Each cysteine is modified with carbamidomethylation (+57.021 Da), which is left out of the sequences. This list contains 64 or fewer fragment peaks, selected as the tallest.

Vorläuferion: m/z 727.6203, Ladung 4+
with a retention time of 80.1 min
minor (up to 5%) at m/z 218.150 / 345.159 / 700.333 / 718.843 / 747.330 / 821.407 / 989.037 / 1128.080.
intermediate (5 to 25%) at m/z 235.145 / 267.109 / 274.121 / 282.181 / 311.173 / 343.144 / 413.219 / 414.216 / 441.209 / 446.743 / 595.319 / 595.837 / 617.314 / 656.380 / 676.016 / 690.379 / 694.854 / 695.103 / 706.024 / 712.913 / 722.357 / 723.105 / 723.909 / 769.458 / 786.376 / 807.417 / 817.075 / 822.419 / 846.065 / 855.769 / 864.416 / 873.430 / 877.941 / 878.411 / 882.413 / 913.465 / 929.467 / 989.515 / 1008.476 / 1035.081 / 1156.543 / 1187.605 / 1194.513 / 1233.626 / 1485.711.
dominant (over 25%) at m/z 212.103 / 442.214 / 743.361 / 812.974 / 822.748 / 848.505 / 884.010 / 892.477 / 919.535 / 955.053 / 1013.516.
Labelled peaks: y2 218.150, y8 892.477, y8++ 446.743, y13 1485.711, y13++ 743.361, y14++ 807.417, y16++ 929.467, y18++ 1013.516, y18+++ 676.016, y20++ 1128.080, y22++ 1233.626, y22+++ 822.748, y23+++ 855.769, y25++++ 694.854, b3 343.144, b4 442.214, b8 882.413, b18++ 1008.476, b8-H2O 864.416, a4 414.216, precursor-H2O++++ 723.105, internal-PAI 282.181, internal-PNV 311.173, internal-PAIM 413.219, internal-PNTQ 441.209, y25++++ isotope 695.103
Shortlist:
* MPNVPNTQPAIMKPTEEHPAYTQ[Deamidated]IAK, 90%
Modified residues: deamidation on Q23 | Precursor error: +7.4 ppm | Matched intensity: 46% | Protein match: Secretory carrier-associated membrane protein 1 (SCAMP1, O15126) | Protein's organism: Homo sapiens | Precursor neutral mass: 2906.452 Da | Stretches of unproven order: P2-N3, P5-N6, T7-Q8, P9-A10, I11-M12, P14-H18, P19-I24, A25-K26

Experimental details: The specimen is from Homo sapiens. Recorded for this sample: run type: fraction series; material: cell lysate tryptic digest; method: 2D SCX-RP UHPLC-MS/MS, long gradients; fraction: SCX 500 mM salt step. The protease here was trypsin. Fragmentation method: HCD.